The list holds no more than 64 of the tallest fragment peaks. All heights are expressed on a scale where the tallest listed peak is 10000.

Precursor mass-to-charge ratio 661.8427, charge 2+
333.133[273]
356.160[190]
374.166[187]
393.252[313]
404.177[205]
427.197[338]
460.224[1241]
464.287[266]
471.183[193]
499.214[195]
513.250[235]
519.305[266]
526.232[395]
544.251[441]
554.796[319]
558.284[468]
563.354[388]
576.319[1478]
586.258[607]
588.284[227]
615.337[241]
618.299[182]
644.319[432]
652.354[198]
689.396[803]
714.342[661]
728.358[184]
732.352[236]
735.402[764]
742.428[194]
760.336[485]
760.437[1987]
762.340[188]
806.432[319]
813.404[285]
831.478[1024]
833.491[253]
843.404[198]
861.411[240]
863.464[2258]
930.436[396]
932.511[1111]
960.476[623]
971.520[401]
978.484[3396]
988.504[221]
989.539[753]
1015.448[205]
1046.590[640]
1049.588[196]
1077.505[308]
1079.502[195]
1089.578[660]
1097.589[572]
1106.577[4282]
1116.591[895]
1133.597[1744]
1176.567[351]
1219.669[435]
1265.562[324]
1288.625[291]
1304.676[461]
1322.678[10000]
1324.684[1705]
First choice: CLKDGAGDVAFVK
Confidence: 0.99
Modifications: none
Elemental formula: C58H95N15O18S
Explained intensity: 54%
Bonds covered: 11 of 12
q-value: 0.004
Source protein: Serotransferrin (TF, P02787)
Protein's organism: Homo sapiens
Measured neutral mass: 1321.671 Da
Assigned peaks: 393.252 [y3], 460.224 [b4], 464.287 [y4], 563.354 [y5], 588.284 [b6], 735.402 [y7], 760.336 [b8], 806.432 [y8], 863.464 [y9], 930.436 [b10], 960.476 [y10-H2O], 978.484 [y10], 1077.505 [b11], 1089.578 [y11-NH3], 1106.577 [y11], 1176.567 [b12], 1219.669 [y12], 1322.678 [prec]

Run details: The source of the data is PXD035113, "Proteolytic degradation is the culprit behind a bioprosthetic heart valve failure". The sample was obtained from Homo sapiens. Leaflet tissue homogenised in T-PER with protease inhibitors, acetone precipitation, urea, DTT/iodoacetamide, trypsin digestion, C18 ZipTip desalting; nanoUHPLC C18 (Bruker Fifteen column), timsTOF Pro DDA-PASEF, positive mode. Proteolysis: trypsin.